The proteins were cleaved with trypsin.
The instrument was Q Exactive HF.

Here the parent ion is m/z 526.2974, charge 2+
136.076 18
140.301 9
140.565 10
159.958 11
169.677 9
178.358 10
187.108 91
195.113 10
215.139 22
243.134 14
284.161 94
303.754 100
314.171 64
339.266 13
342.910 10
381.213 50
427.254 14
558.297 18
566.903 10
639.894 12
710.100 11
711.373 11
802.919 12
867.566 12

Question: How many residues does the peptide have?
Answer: Its length is 10 residues.

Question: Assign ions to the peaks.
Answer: {"187.11": "y2 +PA", "284.16": "y3 +P", "381.21": "y4 +P", "243.13": "b2 +LE", "314.17": "b3 +A", "427.25": "b4 +I", "215.14": "a2", "195.11": "internal-PP"}

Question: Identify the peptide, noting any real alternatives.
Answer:
* LEAIIMPPPA (confidence 98%)

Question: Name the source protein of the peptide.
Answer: MacroH2A.1 histone (MACROH2A1, A0A3Q2HWE7), residues 124 to 133.

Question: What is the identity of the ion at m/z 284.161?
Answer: It is y3 at m/z 284.161: the last 3 residues (PPA), charge 1+.

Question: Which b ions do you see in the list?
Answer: b2, b3 and b4.

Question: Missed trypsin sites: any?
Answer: No.